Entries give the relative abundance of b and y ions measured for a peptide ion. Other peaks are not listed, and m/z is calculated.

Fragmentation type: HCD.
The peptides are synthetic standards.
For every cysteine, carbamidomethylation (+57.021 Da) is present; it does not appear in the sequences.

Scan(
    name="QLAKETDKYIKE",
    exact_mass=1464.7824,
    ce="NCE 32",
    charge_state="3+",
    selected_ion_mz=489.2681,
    Mz=[148.06, 242.15, 276.16, 276.66, 313.19, 340.70, 389.24, 398.22, 448.74, 513.26, 552.30, 570.32, 577.31, 595.82, 612.83, 659.87, 669.37, 671.37, 680.40, 786.40, 795.42, 896.47, 1025.52, 1077.56, 1190.64],
    h=[999, 80, 787, 123, 82, 189, 240, 52, 347, 102, 492, 21, 276, 65, 569, 99, 165, 22, 169, 79, 92, 170, 195, 16, 16],
    label=["y1+", "b2+", "y2+", "y4++", "b3+", "y5++", "y3+", "y6++", "y7++", "y8++", "y4+", "b5+", "y9++", "b10++", "y10++", "b11++", "y11++", "b6+", "y5+", "b7+", "y6+", "y7+", "y8+", "b9+", "b10+"]
)

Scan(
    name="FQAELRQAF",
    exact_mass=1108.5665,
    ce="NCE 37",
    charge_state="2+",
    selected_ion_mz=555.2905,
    Mz=[166.09, 237.12, 276.13, 347.17, 365.18, 382.21, 472.75, 476.21, 521.28, 634.37, 745.40, 763.41, 834.45, 873.46, 944.49, 962.51],
    h=[116, 14, 281, 73, 20, 11, 103, 7, 97, 376, 46, 245, 999, 13, 22, 90],
    label=["y1+", "y2+", "b2+", "b3+", "y3+", "y6++", "b8++", "b4+", "y4+", "y5+", "b6+", "y6+", "y7+", "b7+", "b8+", "y8+"]
)

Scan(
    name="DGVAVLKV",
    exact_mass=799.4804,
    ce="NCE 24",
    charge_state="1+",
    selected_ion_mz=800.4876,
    Mz=[246.18, 272.12, 343.16, 359.27, 442.23, 458.33, 529.37, 555.31, 683.41, 685.46],
    h=[259, 82, 434, 445, 999, 152, 107, 897, 233, 420],
    label=["y2+", "b3+", "b4+", "y3+", "b5+", "y4+", "y5+", "b6+", "b7+", "y7+"]
)

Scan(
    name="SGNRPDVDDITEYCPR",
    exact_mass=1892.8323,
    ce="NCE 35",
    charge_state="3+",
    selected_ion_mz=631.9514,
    Mz=[175.12, 272.17, 298.14, 415.20, 421.19, 432.20, 478.71, 595.27, 627.28, 724.31, 726.35, 825.36, 841.38, 956.41, 1069.49],
    h=[195, 150, 45, 105, 33, 161, 43, 555, 316, 356, 39, 597, 200, 999, 36],
    label=["y1+", "y2+", "y4++", "b4+", "b8++", "y3+", "b9++", "y4+", "b6+", "y5+", "b7+", "y6+", "b8+", "b9+", "b10+"]
)

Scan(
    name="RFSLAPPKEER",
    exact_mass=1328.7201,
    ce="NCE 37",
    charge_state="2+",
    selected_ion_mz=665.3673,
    Mz=[175.12, 304.16, 378.21, 513.78, 513.79, 575.33, 755.40, 826.44, 1026.56, 1026.57, 1155.62, 1173.63],
    h=[999, 304, 172, 80, 80, 287, 260, 98, 231, 231, 141, 202],
    label=["y1+", "y2+", "y6++", "y9++", "b9++", "b5+", "y6+", "y7+", "y9+", "b9+", "b10+", "y10+"]
)

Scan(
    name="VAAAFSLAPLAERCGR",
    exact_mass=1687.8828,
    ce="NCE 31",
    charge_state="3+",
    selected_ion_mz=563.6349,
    Mz=[171.11, 175.12, 242.15, 313.19, 479.75, 515.27, 571.81, 615.32, 688.86, 724.38, 759.90, 795.41, 958.49, 1029.53],
    h=[341, 62, 273, 64, 178, 211, 236, 878, 999, 549, 987, 407, 54, 26],
    label=["b2+", "y1+", "b3+", "b4+", "y8++", "y9++", "y10++", "y11++", "y12++", "y13++", "y14++", "y15++", "y8+", "y9+"]
)

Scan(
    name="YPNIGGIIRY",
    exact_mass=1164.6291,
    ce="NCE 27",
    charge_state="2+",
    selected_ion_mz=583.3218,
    Mz=[182.08, 261.12, 338.18, 375.17, 396.24, 451.27, 453.26, 488.25, 492.78, 501.79, 545.27, 564.35, 602.29, 621.37, 678.39, 715.38, 791.48, 828.46, 905.52, 984.56, 1002.57],
    h=[8, 138, 39, 156, 6, 50, 20, 150, 63, 999, 19, 22, 3, 123, 817, 12, 201, 7, 362, 3, 82],
    label=["y1+", "b2+", "y2+", "b3+", "y7++", "y3+", "y8++", "b4+", "b9++", "y9++", "b5+", "y4+", "b6+", "y5+", "y6+", "b7+", "y7+", "b8+", "y8+", "b9+", "y9+"]
)

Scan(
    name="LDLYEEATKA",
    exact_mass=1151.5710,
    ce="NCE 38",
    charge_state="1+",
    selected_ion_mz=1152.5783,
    Mz=[218.15, 229.12, 319.20, 342.20, 390.23, 505.27, 519.28, 634.31, 648.32, 763.35, 811.38],
    h=[407, 999, 184, 833, 118, 74, 74, 49, 42, 19, 22],
    label=["y2+", "b2+", "y3+", "b3+", "y4+", "b4+", "y5+", "b5+", "y6+", "b6+", "y7+"]
)

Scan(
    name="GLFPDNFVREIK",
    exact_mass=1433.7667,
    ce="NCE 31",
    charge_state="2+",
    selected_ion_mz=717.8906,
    Mz=[147.11, 171.11, 260.20, 318.18, 389.24, 415.23, 453.26, 510.78, 530.26, 545.34, 559.30, 588.30, 632.84, 644.30, 644.41, 644.84, 689.38, 791.48, 905.52, 1020.55, 1046.54, 1117.60, 1175.58, 1264.67, 1288.67],
    h=[94, 99, 97, 71, 8, 2, 72, 31, 2, 56, 999, 7, 416, 2, 56, 2, 7, 53, 167, 107, 9, 724, 57, 46, 30],
    label=["y1+", "b2+", "y2+", "b3+", "y3+", "b4+", "y7++", "y8++", "b5+", "y4+", "y9++", "b10++", "y10++", "b6+", "y5+", "b11++", "y11++", "y6+", "y7+", "y8+", "b9+", "y9+", "b10+", "y10+", "b11+"]
)

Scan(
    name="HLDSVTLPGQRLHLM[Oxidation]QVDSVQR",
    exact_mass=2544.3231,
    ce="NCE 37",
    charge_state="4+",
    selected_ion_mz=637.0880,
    Mz=[175.12, 251.15, 366.18, 453.21, 489.28, 552.28, 593.98, 604.30, 653.33, 659.37, 727.90, 831.43, 863.46, 890.47],
    h=[892, 999, 228, 261, 854, 533, 242, 760, 517, 273, 203, 376, 200, 813],
    label=["y1+", "b2+", "b3+", "b4+", "y4+", "b5+", "y15+++", "y5+", "b6+", "b12++", "b13++", "y7+", "b8+", "y15++"]
)

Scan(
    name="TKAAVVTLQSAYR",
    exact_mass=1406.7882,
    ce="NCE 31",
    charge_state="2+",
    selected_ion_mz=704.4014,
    Mz=[175.12, 230.15, 301.19, 372.22, 471.29, 496.25, 570.36, 624.31, 737.39, 838.44, 937.51, 1036.58, 1107.62, 1178.65],
    h=[374, 368, 190, 155, 257, 56, 67, 146, 194, 524, 999, 435, 482, 881],
    label=["y1+", "b2+", "b3+", "b4+", "b5+", "y4+", "b6+", "y5+", "y6+", "y7+", "y8+", "y9+", "y10+", "y11+"]
)

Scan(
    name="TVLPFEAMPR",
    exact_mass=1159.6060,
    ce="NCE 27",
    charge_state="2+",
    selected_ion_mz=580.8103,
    Mz=[175.12, 201.12, 272.17, 314.21, 403.21, 424.21, 474.25, 480.75, 603.29, 750.36, 847.41, 960.50],
    h=[113, 776, 32, 158, 25, 727, 79, 522, 101, 115, 999, 239],
    label=["y1+", "b2+", "y2+", "b3+", "y3+", "y7++", "y4+", "y8++", "y5+", "y6+", "y7+", "y8+"]
)

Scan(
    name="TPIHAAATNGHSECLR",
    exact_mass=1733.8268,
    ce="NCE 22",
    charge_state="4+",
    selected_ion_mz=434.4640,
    Mz=[175.12, 199.11, 260.65, 296.17, 331.68, 357.85, 358.50, 382.21, 401.19, 429.54, 429.70, 449.25, 475.22, 486.72, 512.92, 537.24, 545.27, 572.76, 577.28, 608.28, 643.80, 644.31, 664.31, 712.33],
    h=[29, 25, 64, 25, 42, 23, 22, 27, 22, 32, 34, 49, 247, 84, 250, 143, 999, 197, 32, 196, 123, 86, 96, 58],
    label=["y1+", "b2+", "b5++", "b6++", "b7++", "b11+++", "y9+++", "b8++", "y6++", "y12+++", "y7++", "b4+", "y13+++", "y8++", "y14+++", "y9++", "y15+++", "y10++", "y4+", "y11++", "y12++", "b13++", "y5+", "y13++"]
)

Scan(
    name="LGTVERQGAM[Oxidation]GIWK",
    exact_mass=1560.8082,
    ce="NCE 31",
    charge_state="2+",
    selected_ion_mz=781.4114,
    Mz=[147.11, 171.11, 272.16, 333.19, 446.28, 456.75, 503.30, 530.27, 531.78, 558.78, 615.32, 645.83, 650.33, 656.37, 696.36, 708.36, 721.37, 724.87, 778.39, 784.43, 841.45, 906.45, 912.49, 1059.53, 1062.55, 1116.55, 1191.59, 1229.63, 1415.71],
    h=[313, 44, 91, 999, 51, 20, 109, 53, 60, 249, 51, 48, 54, 106, 65, 123, 44, 86, 35, 64, 50, 29, 141, 92, 56, 205, 37, 624, 137],
    label=["y1+", "b2+", "b3+", "y2+", "y3+", "b9++", "y4+", "b10++", "y9++", "b11++", "b12++", "y11++", "y5+", "b6+", "y12++", "b13++", "y6+", "y13++", "y7+", "b7+", "b8+", "y8+", "b9+", "b10+", "y9+", "b11+", "y10+", "b12+", "b13+"]
)